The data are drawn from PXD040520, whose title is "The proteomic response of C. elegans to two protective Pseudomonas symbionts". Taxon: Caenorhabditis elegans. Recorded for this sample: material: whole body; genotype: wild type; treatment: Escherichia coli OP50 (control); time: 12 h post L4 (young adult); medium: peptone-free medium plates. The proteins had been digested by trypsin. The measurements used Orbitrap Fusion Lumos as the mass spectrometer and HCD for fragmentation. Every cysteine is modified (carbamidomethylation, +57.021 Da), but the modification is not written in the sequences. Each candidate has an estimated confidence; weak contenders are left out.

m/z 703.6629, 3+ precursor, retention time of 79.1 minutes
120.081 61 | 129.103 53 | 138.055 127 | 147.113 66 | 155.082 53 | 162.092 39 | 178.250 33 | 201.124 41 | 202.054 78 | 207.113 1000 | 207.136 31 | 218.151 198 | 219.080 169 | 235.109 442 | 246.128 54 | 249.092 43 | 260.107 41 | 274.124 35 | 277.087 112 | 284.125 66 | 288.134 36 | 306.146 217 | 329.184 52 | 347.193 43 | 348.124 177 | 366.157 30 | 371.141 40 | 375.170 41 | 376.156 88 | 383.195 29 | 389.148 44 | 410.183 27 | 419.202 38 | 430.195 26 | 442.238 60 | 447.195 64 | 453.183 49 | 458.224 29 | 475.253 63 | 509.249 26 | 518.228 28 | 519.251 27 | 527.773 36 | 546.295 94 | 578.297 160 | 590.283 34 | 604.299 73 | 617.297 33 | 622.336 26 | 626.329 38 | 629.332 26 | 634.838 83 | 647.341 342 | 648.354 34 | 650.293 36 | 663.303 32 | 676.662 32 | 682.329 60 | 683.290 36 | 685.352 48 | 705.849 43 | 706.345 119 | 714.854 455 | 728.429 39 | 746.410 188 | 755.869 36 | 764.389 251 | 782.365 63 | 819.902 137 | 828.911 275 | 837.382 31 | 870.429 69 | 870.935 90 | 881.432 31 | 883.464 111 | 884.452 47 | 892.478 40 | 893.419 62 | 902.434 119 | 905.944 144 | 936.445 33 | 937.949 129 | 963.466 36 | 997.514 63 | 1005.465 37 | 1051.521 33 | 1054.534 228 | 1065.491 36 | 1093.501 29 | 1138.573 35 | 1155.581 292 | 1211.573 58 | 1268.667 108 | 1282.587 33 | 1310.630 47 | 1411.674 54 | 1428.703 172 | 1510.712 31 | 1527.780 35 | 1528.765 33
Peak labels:
y1 +K 147.113
y2 +A 218.151
y3 +E 347.193
y4 +Q 475.253
y5 +A 546.295
y6 +T 647.341
y7 +V 746.410
y8 +H 883.464
y8 2+ 442.238
y9 +N 997.514
y10 +G 1054.534
y10 2+ 527.773
y11 +T 1155.581
y11 2+ 578.297
y12 +L 1268.667
y12 2+ 634.838
y13 +C 1428.703
y13 2+ 714.854
y14 +V 1527.780
y14 2+ 764.389
y15 2+ +E 828.911
y16 2+ +M(+15.99) 902.434
y17 2+ +A 937.949
b2 +SF 235.109
b3 +A 306.146
b4 +M(+15.99) 453.183
b14 2+ 782.365
y1-H2O 129.103
y2-NH3 201.124
y3-H2O 329.184
y4-NH3 458.224
y6-H2O 629.332
y10-NH3 2+ 519.251
y12-NH3 2+ 626.329
y13-NH3 1411.674
y13-H2O 2+ 705.849
y13-NH3 2+ 706.345
y14-NH3 2+ 755.869
y15-H2O 2+ 819.902
y16-CH4SO 2+ 870.429
y16-H2O 2+ 893.419
y17-CH4SO 2+ 905.944
b3-H2O 288.134
b5-CH4SO 518.228
b6-CH4SO 617.297
a2 207.113
internal AM(+15.99) 219.080
internal CL-CO 246.128
internal M(+15.99)E-CO 249.092
internal VC 260.107
internal CL 274.124
internal M(+15.99)E 277.087
internal AM(+15.99)E 348.124
internal CLT 375.170
internal M(+15.99)EV 376.156
internal TGNH 410.183
internal TAQE 430.195
internal AM(+15.99)EV 447.195
immonium F 120.081
y16-CH4SO 2+ M+1 870.935
Putative peptide: SFAM(+15.99)EVCLTGNHVTAQEAK (99%)
Error: +0.1 ppm
From protein: Probable enoyl-CoA hydratase, mitochondrial (ech-6, P34559)
Species: Caenorhabditis elegans
Precursor neutral mass: 2107.967 Da